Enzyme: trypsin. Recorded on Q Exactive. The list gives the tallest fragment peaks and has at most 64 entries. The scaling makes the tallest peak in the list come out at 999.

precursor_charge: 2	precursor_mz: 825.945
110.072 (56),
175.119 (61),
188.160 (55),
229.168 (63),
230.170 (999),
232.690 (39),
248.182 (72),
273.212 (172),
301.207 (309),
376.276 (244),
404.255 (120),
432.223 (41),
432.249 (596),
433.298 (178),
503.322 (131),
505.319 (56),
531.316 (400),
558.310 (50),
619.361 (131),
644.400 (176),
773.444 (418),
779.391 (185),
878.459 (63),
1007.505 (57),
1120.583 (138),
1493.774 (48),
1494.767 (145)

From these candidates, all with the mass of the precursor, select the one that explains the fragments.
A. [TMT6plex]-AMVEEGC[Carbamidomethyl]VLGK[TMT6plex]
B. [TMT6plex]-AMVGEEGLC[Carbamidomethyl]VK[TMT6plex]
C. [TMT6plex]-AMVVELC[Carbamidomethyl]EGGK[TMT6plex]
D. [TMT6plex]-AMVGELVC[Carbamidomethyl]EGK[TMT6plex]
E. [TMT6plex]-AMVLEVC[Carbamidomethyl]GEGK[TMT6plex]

The peptide is [TMT6plex]-AMVLEVC[Carbamidomethyl]GEGK[TMT6plex] (E). b and y ions that find a matching peak: 6 for A, 5 for B, 8 for C, 6 for D and 12 for E.

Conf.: 0.99
Assignments: 376.28 -> y1+, 433.30 -> y2+, 619.36 -> y4+, 779.39 -> y5+, 878.46 -> y6+, 1007.51 -> y7+, 1120.58 -> y8+, 301.21 -> b1+, 432.25 -> b2+, 531.32 -> b3+, 644.40 -> b4+, 773.44 -> b5+, 273.21 -> a1+, 404.26 -> a2+, 503.32 -> a3+, 230.17 -> tag ion